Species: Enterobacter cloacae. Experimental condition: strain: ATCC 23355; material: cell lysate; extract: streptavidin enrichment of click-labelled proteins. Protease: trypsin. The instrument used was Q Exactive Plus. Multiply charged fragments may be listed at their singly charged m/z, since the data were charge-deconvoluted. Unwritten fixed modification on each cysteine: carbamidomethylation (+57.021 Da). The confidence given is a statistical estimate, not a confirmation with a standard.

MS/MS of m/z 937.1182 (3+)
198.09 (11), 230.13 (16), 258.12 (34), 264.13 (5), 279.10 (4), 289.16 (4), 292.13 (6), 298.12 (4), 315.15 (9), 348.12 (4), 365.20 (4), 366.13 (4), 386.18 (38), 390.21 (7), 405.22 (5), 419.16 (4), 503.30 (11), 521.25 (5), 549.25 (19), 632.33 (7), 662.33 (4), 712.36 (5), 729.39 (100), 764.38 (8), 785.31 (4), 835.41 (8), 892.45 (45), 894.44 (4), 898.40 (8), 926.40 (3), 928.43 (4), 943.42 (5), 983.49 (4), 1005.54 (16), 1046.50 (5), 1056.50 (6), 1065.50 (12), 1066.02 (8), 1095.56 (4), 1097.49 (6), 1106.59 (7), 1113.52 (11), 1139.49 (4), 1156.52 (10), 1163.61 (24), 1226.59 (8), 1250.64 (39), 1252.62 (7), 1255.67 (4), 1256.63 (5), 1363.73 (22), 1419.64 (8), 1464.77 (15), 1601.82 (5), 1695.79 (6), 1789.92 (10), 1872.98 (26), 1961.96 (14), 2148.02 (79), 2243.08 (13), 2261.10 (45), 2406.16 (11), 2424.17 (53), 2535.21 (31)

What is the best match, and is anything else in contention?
{"AWQYLGEGDTSHTLSGTLYPEITGGR": "very high, 99%"}

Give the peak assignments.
{"a2": 230.13, "b2": 258.12, "internal-QY-CO": 264.13, "y3": 289.16, "internal-QY": 292.13, "internal-WQ": 315.15, "y7^2": 365.20, "b3": 386.18, "y4": 390.21, "internal-QYL": 405.22, "y5": 503.30, "a4": 521.25, "b4": 549.25, "y6": 632.33, "b5": 662.33, "y7-NH3": 712.36, "y7": 729.39, "y8": 892.45, "y9": 1005.54, "y21-H2O^2": 1065.50, "y10": 1106.59, "y11": 1163.61, "y12": 1250.64, "y13": 1363.73, "y14": 1464.77, "y15": 1601.82, "y17": 1789.92, "y19": 1961.96, "y21": 2148.02, "y22-H2O": 2243.08, "y22": 2261.10, "y23-H2O": 2406.16, "y23": 2424.17, "y24-NH3": 2535.21}